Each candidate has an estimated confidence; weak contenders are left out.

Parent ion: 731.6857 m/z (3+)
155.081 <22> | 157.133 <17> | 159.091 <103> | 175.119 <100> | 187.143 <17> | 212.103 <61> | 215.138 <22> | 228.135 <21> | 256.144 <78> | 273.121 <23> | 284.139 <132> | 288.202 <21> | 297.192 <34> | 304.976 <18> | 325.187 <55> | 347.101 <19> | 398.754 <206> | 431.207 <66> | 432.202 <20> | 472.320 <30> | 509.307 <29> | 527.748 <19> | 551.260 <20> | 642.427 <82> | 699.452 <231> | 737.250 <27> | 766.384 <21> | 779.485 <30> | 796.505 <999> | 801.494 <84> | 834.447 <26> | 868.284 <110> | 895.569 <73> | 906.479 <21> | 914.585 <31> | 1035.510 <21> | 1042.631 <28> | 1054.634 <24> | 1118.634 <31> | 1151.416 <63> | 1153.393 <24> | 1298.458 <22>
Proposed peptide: VGEC(cam)MC(cam)MPWFVPGGLLALR (confident, 99%)
Molecular formula: C98H153N25O24S4 | Backbone bonds with an ion: 10 of 18 | Order taken from the database: V1-C6, P8-W9, G14-L15, L16-A17
Fragment matches: internal PG at 155.081; Imm-W at 159.091; y1 at 175.119; internal PGG at 212.103; internal GGL at 228.135; internal PW-CO at 256.144; internal PW at 284.139; y2 at 288.202; internal PGGL at 325.187; internal GEC(cam) at 347.101; y8^2+ at 398.754; internal PWF at 431.207; y4 at 472.320; internal PGGLLA at 509.307; y6 at 642.427; y7 at 699.452; b6 at 737.250; y8-NH3 at 779.485; y8 at 796.505; b7 at 868.284; y9 at 895.569; y10 at 1042.631; b9 at 1151.416; b10 at 1298.458

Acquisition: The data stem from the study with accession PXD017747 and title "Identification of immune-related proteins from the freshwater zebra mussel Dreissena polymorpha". Sample from Dreissena polymorpha. Digested with trypsin. The instrument used was Q Exactive HF.